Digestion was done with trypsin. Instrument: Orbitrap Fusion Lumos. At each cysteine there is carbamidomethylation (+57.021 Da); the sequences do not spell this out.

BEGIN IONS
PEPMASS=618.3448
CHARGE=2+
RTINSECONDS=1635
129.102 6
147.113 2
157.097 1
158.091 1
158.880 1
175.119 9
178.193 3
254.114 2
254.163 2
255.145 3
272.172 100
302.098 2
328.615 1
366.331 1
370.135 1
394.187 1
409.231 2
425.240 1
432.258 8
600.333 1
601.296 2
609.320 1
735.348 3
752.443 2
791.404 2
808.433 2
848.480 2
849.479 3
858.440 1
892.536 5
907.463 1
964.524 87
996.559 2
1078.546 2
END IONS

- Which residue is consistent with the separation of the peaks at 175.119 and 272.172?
  That is a gap of 97.053, so it matches proline (P) (residue mass 97.053).

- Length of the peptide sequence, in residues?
  11 residues.

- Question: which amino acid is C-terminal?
  Arginine, symbol R.

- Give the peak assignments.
  175.12 y_1, 272.17 y_2, 157.10 b_2, 752.44 b_7, 849.48 b_8, 964.52 b_9, 158.09 y_1-NH3, 254.16 y_2-H2O, 255.15 y_2-NH3, 129.10 a_2

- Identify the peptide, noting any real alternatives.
    GVPLTQRPDPR - 0.99

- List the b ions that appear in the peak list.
  b2, b7, b8 and b9.